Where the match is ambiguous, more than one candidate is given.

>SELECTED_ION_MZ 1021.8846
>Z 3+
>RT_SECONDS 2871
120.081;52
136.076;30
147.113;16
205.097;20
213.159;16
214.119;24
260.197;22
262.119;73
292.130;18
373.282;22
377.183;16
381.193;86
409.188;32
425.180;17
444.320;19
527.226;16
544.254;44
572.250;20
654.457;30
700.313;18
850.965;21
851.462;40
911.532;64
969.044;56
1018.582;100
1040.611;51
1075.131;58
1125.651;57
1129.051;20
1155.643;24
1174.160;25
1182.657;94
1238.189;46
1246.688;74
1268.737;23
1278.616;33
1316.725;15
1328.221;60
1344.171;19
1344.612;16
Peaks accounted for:
- 147.113: y1
- 260.197: y2
- 373.282: y3
- 444.320: y4
- 654.457: y6
- 1040.611: y10
- 1155.643: y11
- 1268.737: y12
- 911.532: y17 2+
- 969.044: y18 2+
- 1018.582: y19 2+
- 1075.131: y20 2+
- 1125.651: y21 2+
- 1182.657: y22 2+
- 1246.688: y23 2+
- 1328.221: y24 2+
- 205.097: b2
- 262.119: b3
- 409.188: b4
- 572.250: b5
- 700.313: b6
- 1174.160: y22-NH3 2+
- 1238.189: y23-NH3 2+
- 381.193: a4
- 544.254: a5
- 213.159: internal IV
- 292.130: internal YQ
- 425.180: internal GGFY
- 120.081: immonium F
- 136.076: immonium Y
Putative IDs:
1. FGGFYQNTIVDGNRLLLDGQSNPLALLK - high, 99%
Modifications: none
Chemical formula: C139H219N37O41
Theoretical neutral mass: 3062.6189 Da
Backbone bonds with an ion: 18 of 27
Protein match: TonB-dependent receptor plug (Celly_2429, F0RHI0)
Protein positions: 416-443
Species: Cellulophaga lytica
Neutral mass: 3062.632 Da

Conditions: The study covers Cellulophaga lytica and Pseudosulfitobacter pseudonitzschiae. Experimental condition: material: cells from agar colonies; medium: RMAR agar (1.2% agar). Cleaved with trypsin. Mass spectrometer Orbitrap Exploris 480, fragmentation HCD.